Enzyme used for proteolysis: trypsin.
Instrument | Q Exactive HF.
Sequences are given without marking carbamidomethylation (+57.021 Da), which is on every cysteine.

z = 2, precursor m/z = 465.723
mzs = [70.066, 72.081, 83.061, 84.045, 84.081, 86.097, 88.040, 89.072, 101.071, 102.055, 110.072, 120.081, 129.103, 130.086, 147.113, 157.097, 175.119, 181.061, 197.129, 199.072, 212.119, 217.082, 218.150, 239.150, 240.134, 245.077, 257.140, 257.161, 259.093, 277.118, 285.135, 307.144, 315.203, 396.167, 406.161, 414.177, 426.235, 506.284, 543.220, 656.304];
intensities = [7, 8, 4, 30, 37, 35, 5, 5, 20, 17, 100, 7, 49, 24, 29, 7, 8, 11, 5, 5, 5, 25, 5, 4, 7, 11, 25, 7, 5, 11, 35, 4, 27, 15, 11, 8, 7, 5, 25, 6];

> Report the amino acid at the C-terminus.
Lysine, written K.

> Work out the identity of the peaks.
{"y1": 147.113, "y2": 218.150, "y3": 315.203, "b2": 245.077, "y1-H2O": 129.103, "y1-NH3": 130.086, "y4-H2O": 426.235, "a1": 88.040, "a2": 217.082, "Imm-P": 70.066, "Imm-E-H2O": 84.045, "Imm-K-NH3": 84.081, "Imm-L/I": 86.097, "Imm-E": 102.055}

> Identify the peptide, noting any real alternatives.
DEEIEPAK
Conf.: 99%
Other possibilities: none